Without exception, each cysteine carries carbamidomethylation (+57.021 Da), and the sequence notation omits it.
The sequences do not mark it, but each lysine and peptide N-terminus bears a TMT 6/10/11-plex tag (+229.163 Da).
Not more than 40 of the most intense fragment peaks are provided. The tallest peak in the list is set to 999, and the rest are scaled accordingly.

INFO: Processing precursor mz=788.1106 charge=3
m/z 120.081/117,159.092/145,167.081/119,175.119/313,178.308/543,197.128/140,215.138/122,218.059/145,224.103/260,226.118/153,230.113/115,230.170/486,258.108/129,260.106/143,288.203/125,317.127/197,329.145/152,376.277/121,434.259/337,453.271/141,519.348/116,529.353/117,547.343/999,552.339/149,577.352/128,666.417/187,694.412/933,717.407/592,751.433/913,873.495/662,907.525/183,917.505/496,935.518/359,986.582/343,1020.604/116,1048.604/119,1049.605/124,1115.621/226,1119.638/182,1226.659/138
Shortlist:
1. GFLFGPSLAQELGVGCVLIR (prob. 0.99)
Elemental formula: C106[13C]4H177N26[15N]O28S
Monoisotopic mass: 2361.3082 Da
Backbone bonds with an ion: 13 of 19
Source protein: Adenine phosphoribosyltransferase (Aprt, P08030)
Species: Mus musculus
Residues whose order the peaks leave open: G1-F2, P6-S7, G13-V14, G15-L18
Explained peaks: 547.343 is b3; 694.412 is b4; 751.433 is b5; 873.495 is y8; 717.407 is y6; 917.505 is b7-H2O; 230.170 is whole tag; 935.518 is b7; 986.582 is y9; 434.259 is b2; 175.119 is y1; 1115.621 is y10; 317.127 is VGC internal; 666.417 is a4; 907.525 is a7; 1119.638 is b9; 329.145 is AQE internal; 218.059 is GC internal; 260.106 is CV internal; 1226.659 is y11-NH3; 258.108 is QE internal; 288.203 is y2; 1049.605 is b8 iso1; 1048.604 is b8; 120.081 is Imm-F; 1020.604 is a8; 519.348 is a3; 230.113 is QE-CO internal

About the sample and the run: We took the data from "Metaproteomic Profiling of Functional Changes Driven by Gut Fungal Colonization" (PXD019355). The sample under study is from Mus musculus. Recorded for this sample: material: jejunal tissue. For digestion, trypsin was used. The measurements used Orbitrap Fusion Lumos as the mass spectrometer and HCD for fragmentation.